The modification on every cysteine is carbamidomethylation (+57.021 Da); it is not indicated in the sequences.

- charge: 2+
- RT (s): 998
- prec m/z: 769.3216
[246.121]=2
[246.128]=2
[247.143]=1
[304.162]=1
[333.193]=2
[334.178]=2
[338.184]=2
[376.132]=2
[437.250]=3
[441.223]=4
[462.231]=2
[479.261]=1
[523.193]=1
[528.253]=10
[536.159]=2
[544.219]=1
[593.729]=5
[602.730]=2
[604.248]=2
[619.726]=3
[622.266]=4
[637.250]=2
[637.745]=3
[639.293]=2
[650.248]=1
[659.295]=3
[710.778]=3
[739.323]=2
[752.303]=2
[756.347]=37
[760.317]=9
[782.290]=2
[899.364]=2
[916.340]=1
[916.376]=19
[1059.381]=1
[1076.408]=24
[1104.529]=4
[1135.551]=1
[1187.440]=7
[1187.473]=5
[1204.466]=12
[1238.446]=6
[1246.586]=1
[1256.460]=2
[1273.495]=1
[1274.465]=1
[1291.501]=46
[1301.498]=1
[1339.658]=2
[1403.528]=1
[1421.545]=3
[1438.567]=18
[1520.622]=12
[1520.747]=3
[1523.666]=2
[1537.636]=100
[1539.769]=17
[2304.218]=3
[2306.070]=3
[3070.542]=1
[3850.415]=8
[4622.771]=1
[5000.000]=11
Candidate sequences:
1. VFSQCCPMSHER, 99%
Modifications: only the fixed ones
Chemical formula: C62H96N20O20S3
Theoretical neutral mass: 1536.6272 Da
Bond coverage: 10 of 11
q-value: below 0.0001
Assignments:
y2	304.162
y3	441.223
y4	528.253
y5	659.295
y6	756.347
y7	916.376
y8	1076.408
y9	1204.466
y10	1291.501
y11	1438.567
b2	247.143
b3	334.178
b4	462.231
b5	622.266
b6	782.290
y6-NH3	739.323
y8-NH3	1059.381
y9-NH3	1187.440
y9-H2O(2+)	593.729
y10-H2O	1273.495
y10-NH3	1274.465
y10-H2O(2+)	637.250
y10-NH3(2+)	637.745
y11-NH3	1421.545
y11-H2O(2+)	710.778
p-H2O(2+)	760.317
p	1537.636
int(SQC)	376.132
int(SQCC)	536.159

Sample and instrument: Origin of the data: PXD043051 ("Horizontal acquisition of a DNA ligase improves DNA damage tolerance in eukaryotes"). The analysed material came from Adineta vaga. The sample: material: whole animal soluble protein extract. Digestion protease: trypsin. Acquired on timsTOF Pro.